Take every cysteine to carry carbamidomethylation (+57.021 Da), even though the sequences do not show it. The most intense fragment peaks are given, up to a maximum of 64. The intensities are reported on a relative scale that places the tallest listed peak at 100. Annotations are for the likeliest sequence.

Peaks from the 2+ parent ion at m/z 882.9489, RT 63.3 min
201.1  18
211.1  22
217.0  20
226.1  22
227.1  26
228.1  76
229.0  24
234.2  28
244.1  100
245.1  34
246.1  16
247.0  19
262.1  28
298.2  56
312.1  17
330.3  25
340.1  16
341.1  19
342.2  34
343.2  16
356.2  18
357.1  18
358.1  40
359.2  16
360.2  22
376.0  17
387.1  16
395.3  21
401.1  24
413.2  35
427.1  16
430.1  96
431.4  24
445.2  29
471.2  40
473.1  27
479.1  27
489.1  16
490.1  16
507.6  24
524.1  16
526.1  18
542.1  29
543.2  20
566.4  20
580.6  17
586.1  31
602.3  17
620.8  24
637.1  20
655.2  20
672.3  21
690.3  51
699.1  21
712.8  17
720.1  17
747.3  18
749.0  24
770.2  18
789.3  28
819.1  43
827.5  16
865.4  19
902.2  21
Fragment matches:
211.1	b2-NH3
227.1	y2-NH3
228.1	b2
244.1	y2
358.1	b3-NH3
413.2	y3-NH3
430.1	y3
473.1	b4-NH3
490.1	b4
672.3	y5-H2O
690.3	y5
789.3	y6
Candidate: INFDEDELVFIWPK (prob. 0.99)
Elemental formula: C85H121N17O24
Calculated mass: 1763.8770 Da
Bond coverage: 6 of 13
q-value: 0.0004
Order not shown by the fragments: I1-N2, F3-D4, E5-L8, F10-I11, P13-K14

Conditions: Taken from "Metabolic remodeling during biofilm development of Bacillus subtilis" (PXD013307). The sample analysed here came from Bacillus subtilis subsp. subtilis NCIB 3610 = ATCC 6051 = DSM 10. Conditions of this sample: strain: NCIB 3610; material: pellicle biofilm cells; time: 28 h. The protease used was trypsin. Acquired with HCD fragmentation. Fragments were measured at unit resolution, so match them within 0.5 m/z.